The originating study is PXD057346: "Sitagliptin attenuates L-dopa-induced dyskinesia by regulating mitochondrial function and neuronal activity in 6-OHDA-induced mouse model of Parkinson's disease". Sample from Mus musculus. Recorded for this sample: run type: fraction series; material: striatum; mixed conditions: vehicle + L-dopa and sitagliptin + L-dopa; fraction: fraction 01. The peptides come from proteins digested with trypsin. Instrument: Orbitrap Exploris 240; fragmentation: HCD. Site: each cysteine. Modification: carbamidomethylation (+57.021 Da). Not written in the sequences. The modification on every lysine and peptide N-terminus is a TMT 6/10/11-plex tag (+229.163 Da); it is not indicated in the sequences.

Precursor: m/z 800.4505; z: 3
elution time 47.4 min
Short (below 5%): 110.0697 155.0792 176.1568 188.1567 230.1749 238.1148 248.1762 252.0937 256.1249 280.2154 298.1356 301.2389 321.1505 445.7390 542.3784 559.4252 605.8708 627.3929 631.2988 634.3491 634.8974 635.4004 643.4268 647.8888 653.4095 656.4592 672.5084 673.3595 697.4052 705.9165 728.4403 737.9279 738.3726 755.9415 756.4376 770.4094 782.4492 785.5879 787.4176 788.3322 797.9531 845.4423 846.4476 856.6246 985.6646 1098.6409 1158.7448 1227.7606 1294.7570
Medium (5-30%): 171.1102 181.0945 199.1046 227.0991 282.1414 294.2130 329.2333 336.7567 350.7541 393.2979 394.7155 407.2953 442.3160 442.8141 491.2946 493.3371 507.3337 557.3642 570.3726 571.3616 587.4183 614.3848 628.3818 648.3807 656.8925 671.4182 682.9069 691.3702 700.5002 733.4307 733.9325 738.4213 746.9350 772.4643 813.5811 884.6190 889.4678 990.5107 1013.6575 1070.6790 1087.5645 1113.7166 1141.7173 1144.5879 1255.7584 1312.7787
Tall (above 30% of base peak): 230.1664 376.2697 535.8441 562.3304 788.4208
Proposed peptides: {"KIIAEGANGPTTPEADK": "firm"}
Mods: only the fixed ones
Chemical formula: C97[13C]12H182N23[15N]3O33
Mass error: -15.8 ppm
Matched intensity: 74%
Cleavages seen: 16 of 16
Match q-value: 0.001
Termini: one end was not made by the enzyme
Order taken from the database: none
Assignments: 155.0792 GP internal, 171.1102 PT-CO internal, 181.0945 PT-H2O internal, 199.1046 PT internal, 227.0991 PE internal, 230.1664 tag ion, 238.1148 GPT-H2O internal, 256.1249 GPT internal, 294.2130 b1++, 298.1356 PEA internal, 350.7541 b2++, 376.2697 y1, 394.7155 y5++, 407.2953 b3++, 442.8141 b4++, 491.2946 y2, 507.3337 b5++, 535.8441 b6++, 559.4252 a1, 562.3304 y3, 571.3616 b7++, 587.4183 b1, 628.3818 b8++, 647.8888 b9-H2O++, 648.3807 b9-NH3++, 656.8925 b9++, 672.5084 a2, 673.3595 y4-H2O, 691.3702 y4, 700.5002 b2, 746.9350 b11-H2O++, 755.9415 b11++, 756.4376 b11++ iso1, 770.4094 y5-H2O, 785.5879 a3, 788.4208 y5, 797.9531 b12-NH3++, 813.5811 b3, 856.6246 a4, 884.6190 b4, 889.4678 y6, 985.6646 a5, 990.5107 y7, 1013.6575 b5, 1070.6790 b6, 1087.5645 y8, 1113.7166 a7, 1141.7173 b7, 1144.5879 y9, 1227.7606 a8, 1255.7584 b8, 1294.7570 b9-H2O, 1312.7787 b9